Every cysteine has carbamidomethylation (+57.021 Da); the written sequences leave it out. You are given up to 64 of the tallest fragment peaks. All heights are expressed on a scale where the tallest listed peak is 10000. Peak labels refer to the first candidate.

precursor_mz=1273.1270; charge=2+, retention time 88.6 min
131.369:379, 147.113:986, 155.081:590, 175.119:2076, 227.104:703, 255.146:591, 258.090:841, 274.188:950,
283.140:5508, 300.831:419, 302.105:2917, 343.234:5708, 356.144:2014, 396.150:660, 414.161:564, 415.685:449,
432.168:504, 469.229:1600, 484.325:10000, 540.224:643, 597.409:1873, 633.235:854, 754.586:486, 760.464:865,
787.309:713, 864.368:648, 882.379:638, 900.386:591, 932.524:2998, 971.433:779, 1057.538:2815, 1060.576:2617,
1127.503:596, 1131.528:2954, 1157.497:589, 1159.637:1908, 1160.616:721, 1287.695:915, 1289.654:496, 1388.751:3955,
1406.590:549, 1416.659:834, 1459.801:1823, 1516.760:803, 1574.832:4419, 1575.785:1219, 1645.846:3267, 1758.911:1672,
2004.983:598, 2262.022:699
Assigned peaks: 175.12 (y1) | 274.19 (y2) | 484.33 (y4) | 597.41 (y5) | 760.46 (y6) | 932.52 (y8) | 1060.58 (y9) | 1159.64 (y10) | 1287.70 (y11) | 1388.75 (y12) | 1459.80 (y13) | 1574.83 (y14) | 1645.85 (y15) | 1758.91 (y16) | 1057.54 (y19 2+) | 432.17 (b5) | 787.31 (b8) | 900.39 (b9) | 971.43 (b10) | 1157.50 (b12) | 414.16 (b5-H2O) | 882.38 (b9-H2O) | 227.10 (PE internal) | 356.14 (PEE internal) | 469.23 (PEEL internal)
Call: AGDSTPEELAN(+0.98)ATQVQGDYLPIVR
Confidence in the match: confident
Mods: deamidation on N11; Theoretical neutral mass: 2544.2344 Da; Precursor mass error: +2.0 ppm; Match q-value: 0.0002; Neutral mass: 2544.239 Da; Residues whose order the peaks leave open: A1-T5, P6-E8, G17-D18, P21-I22

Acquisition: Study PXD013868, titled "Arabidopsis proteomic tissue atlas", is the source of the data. Organism(s): Arabidopsis thaliana. Sample conditions: strain: Columbia-0; genotype: wild type. Proteins were digested with trypsin. Mass spectrometer: Q Exactive HF. Fragmentation method: HCD.